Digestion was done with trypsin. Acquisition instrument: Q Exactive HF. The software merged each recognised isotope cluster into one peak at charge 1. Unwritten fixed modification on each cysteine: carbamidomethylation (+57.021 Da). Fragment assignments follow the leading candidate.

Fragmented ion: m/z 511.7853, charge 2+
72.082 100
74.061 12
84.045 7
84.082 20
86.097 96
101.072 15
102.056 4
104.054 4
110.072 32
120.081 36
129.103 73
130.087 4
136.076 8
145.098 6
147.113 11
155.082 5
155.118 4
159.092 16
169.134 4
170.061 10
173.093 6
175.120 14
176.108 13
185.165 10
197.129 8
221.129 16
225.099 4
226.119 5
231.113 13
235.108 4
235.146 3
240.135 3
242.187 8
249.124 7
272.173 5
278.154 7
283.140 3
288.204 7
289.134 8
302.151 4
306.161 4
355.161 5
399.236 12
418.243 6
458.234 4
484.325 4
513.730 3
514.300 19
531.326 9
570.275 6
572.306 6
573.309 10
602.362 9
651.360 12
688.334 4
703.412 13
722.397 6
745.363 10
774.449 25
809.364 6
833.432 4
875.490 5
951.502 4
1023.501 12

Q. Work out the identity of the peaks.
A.
72.08  Imm-V
74.06  Imm-T
86.10  Imm-L/I
120.08  Imm-F
145.10  internal TA-CO
155.08  internal TA-H2O
173.09  internal TA
175.12  y1
221.13  a2
231.11  b2-H2O
249.12  b2
302.15  b3-H2O
418.24  y4
514.30  y5-NH3
531.33  y5
602.36  y6
703.41  y7
774.45  y8
875.49  y9

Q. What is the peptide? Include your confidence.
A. FTATALSGVR, high

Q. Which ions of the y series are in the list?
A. y1, y4, y5, y6, y7, y8 and y9.

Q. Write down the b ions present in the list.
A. b2.